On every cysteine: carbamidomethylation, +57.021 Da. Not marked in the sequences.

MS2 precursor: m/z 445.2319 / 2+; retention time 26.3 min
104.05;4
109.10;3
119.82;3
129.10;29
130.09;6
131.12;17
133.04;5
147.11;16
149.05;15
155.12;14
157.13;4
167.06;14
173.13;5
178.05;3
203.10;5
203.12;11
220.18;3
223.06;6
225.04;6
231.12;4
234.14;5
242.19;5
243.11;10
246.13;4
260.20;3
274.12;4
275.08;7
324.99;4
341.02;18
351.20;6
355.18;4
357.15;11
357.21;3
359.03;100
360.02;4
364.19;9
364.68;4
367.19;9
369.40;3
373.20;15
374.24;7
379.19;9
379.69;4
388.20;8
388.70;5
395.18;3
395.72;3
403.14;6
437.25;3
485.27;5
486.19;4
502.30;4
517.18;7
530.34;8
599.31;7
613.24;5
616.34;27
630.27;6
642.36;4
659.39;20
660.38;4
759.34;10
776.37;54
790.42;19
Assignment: ICNQNLK
Est. probability: 99%
Close rivals: none close
PTMs: only the fixed ones
Formula: C36H64N12O12S
Precursor error: +0.6 ppm
Bond coverage: 6 of 6
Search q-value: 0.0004
Observed mass: 888.449 Da
Fragment assignments: 776.37: y6 | 129.10: y1-H2O | 616.34: y5 | 147.11: y1 | 357.15: int(NQN) | 759.34: y6-NH3 | 374.24: y3 | 517.18: int(CNQN) | 599.31: y5-NH3 | 403.14: int(CNQ) | 130.09: y1-NH3 | 630.27: b5 | 133.04: immonium C(cam) | 613.24: b5-NH3 | 242.19: y2-H2O | 485.27: y4-NH3 | 246.13: a2 | 274.12: b2 | 502.30: y4 | 357.21: y3-NH3 | 260.20: y2

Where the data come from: Cleaved with trypsin. Fragmentation was carried out by HCD, with Q Exactive as the instrument.